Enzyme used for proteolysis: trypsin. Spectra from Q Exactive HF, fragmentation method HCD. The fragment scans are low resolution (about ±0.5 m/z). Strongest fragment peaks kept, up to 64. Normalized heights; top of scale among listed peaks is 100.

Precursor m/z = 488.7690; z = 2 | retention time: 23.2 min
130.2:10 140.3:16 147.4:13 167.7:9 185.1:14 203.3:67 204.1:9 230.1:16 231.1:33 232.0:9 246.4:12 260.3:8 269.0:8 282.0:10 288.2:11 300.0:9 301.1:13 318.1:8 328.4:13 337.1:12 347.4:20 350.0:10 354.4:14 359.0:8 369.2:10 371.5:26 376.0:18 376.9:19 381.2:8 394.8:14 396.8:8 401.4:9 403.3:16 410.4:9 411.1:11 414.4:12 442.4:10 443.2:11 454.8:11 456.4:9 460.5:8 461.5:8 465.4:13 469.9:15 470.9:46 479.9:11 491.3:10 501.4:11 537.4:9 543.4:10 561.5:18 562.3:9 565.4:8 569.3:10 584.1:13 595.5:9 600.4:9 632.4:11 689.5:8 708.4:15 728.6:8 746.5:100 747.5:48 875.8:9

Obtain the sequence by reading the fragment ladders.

Precursor m/z 488.7690, charge 2+, neutral mass 975.523 Da.

y series from the C-terminal end, starting value H2O + H+ (19.018):
y1 147.4: +128.4 = K/Q
y2 246.4: +99.0 = V
y3 347.4: +101.0 = T
y4 460.5: +113.1 = L/I
y5 561.5: +101.0 = T
y6 632.4: +70.9 = A
y7 689.5: +57.1 = G
y8 746.5: +57.0 = G
y9 875.8: +129.3 = E
Remainder from the last y ion to MH+: 100.7 = T

b series, read from the N-terminus, beginning at a proton (1.007):
b2 231.1: +230.1 = possibly D + D, or E + T, or M + V (order not shown)
b3 288.2: +57.1 = G

TEGGATLTVK, calculated mass 975.524 Da, is the peptide that was matched. The masses do not tell L from I or K from Q, so that choice is not read from the ladders.

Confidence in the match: 99%
Peak annotations:
130.2 → y1-NH3
147.4 → y1
203.3 → a2
231.1 → b2
246.4 → y2
260.3 → a3
288.2 → b3
347.4 → y3
442.4 → y4-H2O
460.5 → y4
479.9 → prec-H2O 2+
561.5 → y5
632.4 → y6
689.5 → y7
728.6 → y8-H2O
746.5 → y8
747.5 → y8 iso1
875.8 → y9